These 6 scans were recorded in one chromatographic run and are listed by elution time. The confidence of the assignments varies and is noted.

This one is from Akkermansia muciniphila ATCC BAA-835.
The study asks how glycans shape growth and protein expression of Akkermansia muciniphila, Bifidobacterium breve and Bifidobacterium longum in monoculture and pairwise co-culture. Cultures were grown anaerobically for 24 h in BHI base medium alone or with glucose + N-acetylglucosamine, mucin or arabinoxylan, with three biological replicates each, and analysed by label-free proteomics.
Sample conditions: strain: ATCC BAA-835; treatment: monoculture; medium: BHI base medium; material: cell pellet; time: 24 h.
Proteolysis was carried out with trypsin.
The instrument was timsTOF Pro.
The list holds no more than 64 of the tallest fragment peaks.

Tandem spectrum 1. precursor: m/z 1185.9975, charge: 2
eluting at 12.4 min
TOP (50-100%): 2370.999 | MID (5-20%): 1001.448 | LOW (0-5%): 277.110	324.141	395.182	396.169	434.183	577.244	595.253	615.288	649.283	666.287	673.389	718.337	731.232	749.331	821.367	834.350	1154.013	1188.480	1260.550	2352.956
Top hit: SMGFATATSEESGNPADNAVDGDK
Assignment confidence: about even, 60%
Runners-up: none in contention
Ion assignments:
mz,ion
434.18,y4
577.24,b6-H2O
595.25,b6
666.29,b7
718.34,y7
749.33,b8-H2O
1001.45,y10
2371.00,precursor

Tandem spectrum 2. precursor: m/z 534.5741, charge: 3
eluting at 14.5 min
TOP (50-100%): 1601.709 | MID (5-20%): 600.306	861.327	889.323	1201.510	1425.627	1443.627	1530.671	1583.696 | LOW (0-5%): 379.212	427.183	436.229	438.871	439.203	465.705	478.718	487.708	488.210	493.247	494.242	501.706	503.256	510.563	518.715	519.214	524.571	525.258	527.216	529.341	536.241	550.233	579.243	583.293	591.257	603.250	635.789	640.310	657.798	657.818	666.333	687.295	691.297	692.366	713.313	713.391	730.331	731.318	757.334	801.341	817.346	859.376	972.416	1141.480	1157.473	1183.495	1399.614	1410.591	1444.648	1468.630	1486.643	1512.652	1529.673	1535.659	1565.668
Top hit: ASEITYGELPEAQR + a calcium ion in place of two protons (+37.947 Da) (site open)
Assignment confidence: highly likely, 90%
Runners-up: none in contention
Source protein: Chaperone protein ClpB (clpB, B2UQD4)
Ion assignments:
mz,ion
438.87,y11 3+
439.20,y11 3+ 13C
503.26,y4
600.31,y5
657.80,y11 2+
713.31,y12-H2O 2+
713.39,y6
757.33,y13-NH3 2+
861.33,a8
889.32,b8
1183.50,y10-H2O
1201.51,y10
1425.63,y12-H2O
1443.63,y12
1512.65,y13-H2O
1530.67,y13
1601.71,precursor

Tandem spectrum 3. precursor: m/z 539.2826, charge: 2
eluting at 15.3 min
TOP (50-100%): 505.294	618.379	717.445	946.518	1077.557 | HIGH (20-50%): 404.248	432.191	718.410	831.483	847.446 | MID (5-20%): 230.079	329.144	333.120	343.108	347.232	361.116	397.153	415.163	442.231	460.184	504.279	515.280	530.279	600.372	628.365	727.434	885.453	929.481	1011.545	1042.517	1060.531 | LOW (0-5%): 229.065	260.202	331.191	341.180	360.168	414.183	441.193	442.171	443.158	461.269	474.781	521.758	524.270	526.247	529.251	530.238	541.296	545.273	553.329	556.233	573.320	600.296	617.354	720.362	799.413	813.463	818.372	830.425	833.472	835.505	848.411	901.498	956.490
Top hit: MN[Deamidated]NVLTGSLK
Assignment confidence: almost certain, 98%
Runners-up: none in contention
Elemental formula: C45H80N12O16S; Calculated mass: 1076.5536 Da; Backbone bonds with an ion: 8 of 9; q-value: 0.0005; Source protein: Outer membrane autotransporter barrel domain protein (Amuc_1283, B2URM3); Order not fixed by the main ion series: L9-K10
Ion assignments:
mz,ion
229.07,b2-H2O
329.14,internal-N[Deamidated]NV
333.12,a3
343.11,b3-H2O
347.23,y3
361.12,b3
404.25,y4
432.19,a4
442.17,b4-H2O
442.23,internal-N[Deamidated]NVL
443.16,b4-NH3
460.18,b4
505.29,y5
530.28,precursor-H2O 2+
556.23,b5-NH3
600.37,y6-H2O
618.38,y6
717.45,y7
818.37,b8
831.48,y8
929.48,y9-NH3
946.52,y9
1077.56,precursor

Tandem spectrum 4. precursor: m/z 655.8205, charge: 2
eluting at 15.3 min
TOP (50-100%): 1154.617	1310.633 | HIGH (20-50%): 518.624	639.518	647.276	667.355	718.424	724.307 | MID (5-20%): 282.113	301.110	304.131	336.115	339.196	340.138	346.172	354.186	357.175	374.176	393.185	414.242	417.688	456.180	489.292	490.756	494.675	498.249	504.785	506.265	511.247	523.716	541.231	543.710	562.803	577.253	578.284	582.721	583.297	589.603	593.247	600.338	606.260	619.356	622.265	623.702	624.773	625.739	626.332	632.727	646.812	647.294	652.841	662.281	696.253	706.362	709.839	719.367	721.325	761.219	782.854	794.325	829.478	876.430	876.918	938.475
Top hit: YGDEQVLIW[Dioxidation]R
Assignment confidence: about even, 40%
Runners-up: none in contention
Ion assignments:
mz,ion
336.12,b3
393.19,y2
506.27,y3
619.36,y4
646.81,precursor-H2O 2+
647.29,precursor-NH3 2+
718.42,y5
1310.63,precursor

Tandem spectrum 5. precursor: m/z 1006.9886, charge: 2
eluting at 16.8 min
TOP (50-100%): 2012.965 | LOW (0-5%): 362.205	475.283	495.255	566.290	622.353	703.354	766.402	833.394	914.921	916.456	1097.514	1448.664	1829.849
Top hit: AIYFAHNVSEDSGFINTK
Assignment confidence: highly likely, 90%
Runners-up: none in contention
Elemental formula: C91H133N23O29; Calculated mass: 2011.9640 Da; Backbone bonds with an ion: 10 of 17; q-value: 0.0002; Source protein: Ig protease IdeS domain-containing protein (Amuc_0646, B2UPK6); Order not fixed by the main ion series: A1-I2, N7-V8, S9-D11, S12-G13, N16-K18
Ion assignments:
mz,ion
362.21,y3
475.28,y4
495.26,b4
566.29,b5
622.35,y5
703.35,b6
766.40,y7
833.39,y15 2+
914.92,y16 2+
916.46,b8
1097.51,y10
2012.97,precursor

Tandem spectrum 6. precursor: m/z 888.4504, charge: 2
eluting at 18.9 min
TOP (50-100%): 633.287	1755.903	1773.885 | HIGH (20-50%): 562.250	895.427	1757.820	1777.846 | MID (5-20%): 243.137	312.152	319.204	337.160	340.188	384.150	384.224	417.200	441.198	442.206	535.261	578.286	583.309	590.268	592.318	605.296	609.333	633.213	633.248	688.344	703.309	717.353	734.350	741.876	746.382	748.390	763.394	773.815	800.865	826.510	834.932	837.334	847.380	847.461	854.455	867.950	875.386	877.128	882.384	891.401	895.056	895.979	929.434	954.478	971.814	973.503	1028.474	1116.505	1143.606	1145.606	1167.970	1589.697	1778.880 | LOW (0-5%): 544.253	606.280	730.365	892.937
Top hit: N[Deamidated]GLEFAPQAVAVTGTGSR
Assignment confidence: more likely than not, 75%
Runners-up: none in contention
Ion assignments:
mz,ion
562.25,b5
578.29,y6
605.30,a6
633.29,b6
748.39,y8
847.46,y9
929.43,b9
1143.61,y12